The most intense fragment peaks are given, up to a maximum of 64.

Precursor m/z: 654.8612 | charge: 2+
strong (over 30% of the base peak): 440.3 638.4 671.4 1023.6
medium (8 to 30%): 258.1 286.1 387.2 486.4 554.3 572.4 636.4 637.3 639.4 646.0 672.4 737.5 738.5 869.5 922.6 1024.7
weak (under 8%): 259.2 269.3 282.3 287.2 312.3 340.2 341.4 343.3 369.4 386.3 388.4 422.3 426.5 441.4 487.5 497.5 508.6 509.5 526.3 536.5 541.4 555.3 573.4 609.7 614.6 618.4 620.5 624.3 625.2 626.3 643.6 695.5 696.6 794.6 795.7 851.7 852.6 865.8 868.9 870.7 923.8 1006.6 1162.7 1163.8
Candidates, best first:
- [+57.0215]-DLTGQVPTPPVK 70%
Observed mass: 1307.708 Da
Annotated peaks:
  638.4 y6
  671.4 b6
  1023.6 y10
  440.3 y4
  639.4 y6 iso1
  258.1 a2
  737.5 y7
  286.1 b2
  922.6 y9
  572.4 b5
  387.2 b3
  1024.7 y10 iso1
  672.4 b6 iso1
  646.0 precursor-H2O++
  869.5 b8
  554.3 b5-H2O
  738.5 y7 iso1
  441.4 y4 iso1
  1162.7 b11
  620.5 y6-H2O
  870.7 b8 iso1
  1163.8 b11 iso1
  422.3 y4-H2O
  343.3 y3
  1006.6 y10-NH3
  541.4 y5
  573.4 b5 iso1
  388.4 b3 iso1

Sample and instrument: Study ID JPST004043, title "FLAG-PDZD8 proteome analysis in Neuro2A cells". The sample is from Mus musculus. The study identifies proteins that bind PDZD8 in mouse Neuro2A cells. FLAG-PDZD8 complexes were purified with anti-FLAG antibody from cells stably expressing FLAG-PDZD8 or a control vector, and peptides found in the control were subtracted from those in the FLAG-PDZD8 pull-down. Sample conditions: strain: Neuro2A; material: anti-FLAG immunoprecipitate from whole cell extract; extract: anti-FLAG affinity purification, SDS-PAGE. Cleavage enzyme: trypsin. The data come from LTQ Orbitrap. Low-resolution MS/MS; allow 0.5 m/z on fragment masses.